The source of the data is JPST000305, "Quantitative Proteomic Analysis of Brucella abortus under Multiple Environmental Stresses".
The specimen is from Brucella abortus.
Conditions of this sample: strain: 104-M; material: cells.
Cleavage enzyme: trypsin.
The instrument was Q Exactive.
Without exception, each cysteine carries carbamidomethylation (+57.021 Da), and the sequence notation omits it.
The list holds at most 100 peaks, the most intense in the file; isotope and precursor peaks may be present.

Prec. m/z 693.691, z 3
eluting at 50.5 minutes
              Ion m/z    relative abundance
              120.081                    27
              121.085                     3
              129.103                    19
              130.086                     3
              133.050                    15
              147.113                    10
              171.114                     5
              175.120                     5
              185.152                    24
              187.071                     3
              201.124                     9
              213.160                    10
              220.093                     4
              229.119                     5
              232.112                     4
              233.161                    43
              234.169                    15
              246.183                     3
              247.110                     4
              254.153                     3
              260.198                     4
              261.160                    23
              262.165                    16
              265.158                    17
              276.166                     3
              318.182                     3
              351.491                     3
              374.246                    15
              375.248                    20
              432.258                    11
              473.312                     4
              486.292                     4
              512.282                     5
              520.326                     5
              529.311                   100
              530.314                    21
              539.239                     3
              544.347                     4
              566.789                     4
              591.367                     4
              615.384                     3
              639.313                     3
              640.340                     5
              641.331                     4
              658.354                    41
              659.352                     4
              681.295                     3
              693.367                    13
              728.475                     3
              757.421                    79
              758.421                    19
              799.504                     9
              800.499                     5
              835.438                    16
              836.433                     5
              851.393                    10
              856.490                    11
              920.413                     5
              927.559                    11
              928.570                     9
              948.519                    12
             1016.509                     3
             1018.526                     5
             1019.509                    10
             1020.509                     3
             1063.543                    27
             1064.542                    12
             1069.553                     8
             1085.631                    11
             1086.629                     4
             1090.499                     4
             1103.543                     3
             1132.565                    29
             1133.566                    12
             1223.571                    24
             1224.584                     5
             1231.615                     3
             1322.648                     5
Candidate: VIAVHAEDLDCVVEPGVTR - very high
Calculated mass: 2078.0466 Da
Share of listed intensity explained: 50%
Bonds covered: 13 of 18
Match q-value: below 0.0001
Organism: Brucella abortus
Ion assignments:
175.120  y1
276.166  y2
432.258  y4
529.311  y5
265.158  y5²⁺
658.354  y6
757.421  y7
856.490  y8
213.160  b2
520.326  b5
591.367  b6
835.438  b8
948.519  b9
1063.543  b10
1223.571  b11
1322.648  b12
512.282  y5-NH3
640.340  y6-H2O
641.331  y6-NH3
201.124  internal-VT
229.119  internal-DL
254.153  internal-PGV
530.314  y5 M+1
659.352  y6 M+1
758.421  y7 M+1
1064.542  b10 M+1
1224.584  b11 M+1
Likely also present: LGEGTGAALAANIVK, 2+, precursor 692.90. Ions: y1 147.113, b2 171.114, y2 246.183, y4 473.312, y5 544.347, y6 615.384, y8 799.504, y10 927.559, y12 1085.631